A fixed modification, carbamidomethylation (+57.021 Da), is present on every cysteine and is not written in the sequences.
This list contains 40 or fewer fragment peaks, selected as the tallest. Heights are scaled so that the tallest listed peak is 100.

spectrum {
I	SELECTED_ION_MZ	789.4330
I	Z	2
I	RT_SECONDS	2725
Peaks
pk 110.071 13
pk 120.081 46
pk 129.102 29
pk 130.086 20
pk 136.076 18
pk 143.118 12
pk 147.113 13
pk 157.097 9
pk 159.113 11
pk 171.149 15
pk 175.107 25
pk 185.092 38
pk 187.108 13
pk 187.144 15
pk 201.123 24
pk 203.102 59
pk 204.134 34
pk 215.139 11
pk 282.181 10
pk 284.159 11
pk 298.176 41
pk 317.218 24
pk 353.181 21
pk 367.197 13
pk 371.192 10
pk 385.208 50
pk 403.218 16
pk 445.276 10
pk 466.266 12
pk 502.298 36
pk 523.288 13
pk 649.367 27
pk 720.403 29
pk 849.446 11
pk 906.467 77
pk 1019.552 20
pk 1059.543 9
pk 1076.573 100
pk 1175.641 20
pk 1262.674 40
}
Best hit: TTISVGLGEAFGQLGK (99%)
Formula: C70H116N18O23
Monoisotopic mass: 1576.8461 Da
Taxon: Roseburia intestinalis
Measured neutral mass: 1576.851 Da
Peak labels:
120.081 imm F
129.102 y(1)-H2O+
130.086 y(1)-NH3+
147.113 y(1)+
157.097 internal VG
175.107 a(2)+
185.092 b(2)-H2O+
187.108 y(2)-NH3+
187.144 internal TI-CO
201.123 internal IS
203.102 b(2)+
204.134 y(2)+
215.139 internal TI
298.176 b(3)-H2O+
317.218 y(3)+
371.192 internal LGEA
385.208 b(4)-H2O+
403.218 b(4)+
445.276 y(4)+
502.298 y(5)+
649.367 y(6)+
720.403 y(7)+
849.446 y(8)+
906.467 y(9)+
1019.552 y(10)+
1059.543 y(11)-NH3+
1175.641 y(12)+
1262.674 y(13)+

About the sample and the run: The sample was taken from Roseburia intestinalis L1-82. Sample details: strain: L1-82; genome: PRJNA30005; medium: YCFA with 0.5% glucose; time: mid-exponential phase. The protease used was trypsin. The peptide ions were fragmented by HCD; the mass spectrometer was Q Exactive.